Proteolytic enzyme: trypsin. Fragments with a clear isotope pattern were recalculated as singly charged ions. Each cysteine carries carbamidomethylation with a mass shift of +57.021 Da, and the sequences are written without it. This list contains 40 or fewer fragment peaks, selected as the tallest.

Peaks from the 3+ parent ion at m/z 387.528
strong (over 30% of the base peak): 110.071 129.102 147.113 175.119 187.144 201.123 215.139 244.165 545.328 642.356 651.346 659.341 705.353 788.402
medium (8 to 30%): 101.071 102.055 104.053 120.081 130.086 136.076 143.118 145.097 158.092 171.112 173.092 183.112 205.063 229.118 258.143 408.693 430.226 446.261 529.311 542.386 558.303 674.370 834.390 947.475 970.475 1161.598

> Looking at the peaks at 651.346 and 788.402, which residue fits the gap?
A residue mass of 137.059, that of histidine (H), matches the observed gap of 137.056.

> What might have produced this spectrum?
TAEAHAEYLR, firm, 99%

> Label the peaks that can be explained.
102.055	imm. E
110.071	imm. H
136.076	imm. Y
145.097	a2
158.092	y1-NH3
173.092	b2
175.119	y1
430.226	y7++
651.346	y5
788.402	y6
970.475	y8-H2O

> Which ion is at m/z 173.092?
The annotation at m/z 173.092 is b2, which stands for the first 2 residues (TA), charge 1+.

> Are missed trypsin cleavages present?
None present.